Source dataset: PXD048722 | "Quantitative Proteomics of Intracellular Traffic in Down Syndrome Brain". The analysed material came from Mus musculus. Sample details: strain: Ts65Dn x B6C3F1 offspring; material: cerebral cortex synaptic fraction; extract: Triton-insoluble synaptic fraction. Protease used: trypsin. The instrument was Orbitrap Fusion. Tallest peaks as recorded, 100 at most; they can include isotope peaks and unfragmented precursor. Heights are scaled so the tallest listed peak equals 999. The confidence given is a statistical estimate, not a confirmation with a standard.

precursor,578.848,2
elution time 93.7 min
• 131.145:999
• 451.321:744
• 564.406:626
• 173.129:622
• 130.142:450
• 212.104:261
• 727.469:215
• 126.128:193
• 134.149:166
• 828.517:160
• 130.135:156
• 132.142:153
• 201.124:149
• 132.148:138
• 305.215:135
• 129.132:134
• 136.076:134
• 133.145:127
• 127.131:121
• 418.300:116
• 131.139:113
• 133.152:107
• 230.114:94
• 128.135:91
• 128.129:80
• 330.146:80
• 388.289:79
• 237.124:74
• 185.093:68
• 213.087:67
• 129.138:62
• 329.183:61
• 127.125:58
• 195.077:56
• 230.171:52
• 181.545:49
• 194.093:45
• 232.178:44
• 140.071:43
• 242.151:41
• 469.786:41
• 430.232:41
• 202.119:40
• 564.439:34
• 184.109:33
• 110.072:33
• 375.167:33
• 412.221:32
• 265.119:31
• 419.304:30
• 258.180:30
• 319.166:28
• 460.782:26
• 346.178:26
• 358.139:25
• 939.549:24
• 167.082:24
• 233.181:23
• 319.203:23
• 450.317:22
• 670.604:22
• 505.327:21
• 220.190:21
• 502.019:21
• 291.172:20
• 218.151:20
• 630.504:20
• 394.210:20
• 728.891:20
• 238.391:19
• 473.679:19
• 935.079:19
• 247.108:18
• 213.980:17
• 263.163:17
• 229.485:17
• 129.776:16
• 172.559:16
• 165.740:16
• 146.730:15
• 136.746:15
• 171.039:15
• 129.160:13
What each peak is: [(451.321, "y1 +K[+304.2071]"), (564.406, "y2 +L"), (727.469, "y3 +Y"), (828.517, "y4 +T"), (201.124, "b2 +SL"), (329.183, "b3 +Q"), (430.232, "b4 +T"), (939.549, "y5-NH3"), (469.786, "y5-H2O++"), (412.221, "b4-H2O"), (173.129, "a2"), (202.119, "internal-QT-CO"), (212.104, "internal-QT-H2O"), (230.114, "internal-QT"), (237.124, "internal-TY-CO"), (242.151, "internal-LQ"), (247.108, "internal-TY-H2O"), (265.119, "internal-TY"), (136.076, "Imm-Y"), (305.215, "tag ion"), (126.128, "reporter"), (127.125, "reporter"), (127.131, "reporter"), (128.129, "reporter"), (128.135, "reporter"), (129.132, "reporter"), (129.138, "reporter"), (130.135, "reporter"), (130.142, "reporter"), (131.139, "reporter"), (131.145, "reporter"), (132.142, "reporter"), (132.148, "reporter"), (133.145, "reporter"), (133.152, "reporter"), (134.149, "reporter")]
Rank 1: SLQTYLK[+304.2071] [strong, 95%]
Molecular formula: C47[13C]7H90N10[15N]2O15
Theoretical neutral mass: 1155.6824 Da
Cleavages seen: 5 of 6
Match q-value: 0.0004
Protein match: CLIP-associating protein 2 (Clasp2, Q8BRT1)
Location: 309-315
Precursor neutral mass: 1155.681 Da